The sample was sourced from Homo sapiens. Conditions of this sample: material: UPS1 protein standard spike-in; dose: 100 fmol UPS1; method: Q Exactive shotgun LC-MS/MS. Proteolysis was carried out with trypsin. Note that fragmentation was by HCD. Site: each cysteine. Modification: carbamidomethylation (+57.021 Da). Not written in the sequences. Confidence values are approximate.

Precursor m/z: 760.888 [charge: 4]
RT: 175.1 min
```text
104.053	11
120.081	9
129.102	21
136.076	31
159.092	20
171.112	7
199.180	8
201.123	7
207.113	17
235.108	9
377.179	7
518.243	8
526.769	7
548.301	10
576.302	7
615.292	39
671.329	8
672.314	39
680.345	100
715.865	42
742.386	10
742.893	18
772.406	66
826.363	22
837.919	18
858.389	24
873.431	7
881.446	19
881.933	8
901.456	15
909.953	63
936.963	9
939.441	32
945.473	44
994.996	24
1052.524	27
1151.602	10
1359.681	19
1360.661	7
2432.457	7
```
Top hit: YADTLFDILVAGSMLAPGGTRIDDGDKTK [0.90]
Modifications: none; Chemical formula: C133H214N34O45S; Species: Homo sapiens; Residues the ladder does not order: Y1-A2, D3-D7, P17-D24, G25-K29
Assigned peaks: Imm-M = 104.053; Imm-F = 120.081; y1-H2O = 129.102; Imm-Y = 136.076; int VA = 171.112; a2 = 207.113; b2 = 235.108; y5 = 548.301; y13-H2O++ = 671.329; y13++ = 680.345; y14++ = 715.865; y15++ = 772.406; b7 = 826.363; y16++ = 837.919; y8-H2O = 873.431; y17++ = 881.446; y18-NH3++ = 901.456; y18++ = 909.953; y19-NH3++ = 936.963; b8 = 939.441; y19++ = 945.473; y20++ = 994.996; b9 = 1052.524; b10 = 1151.602; y13 = 1359.681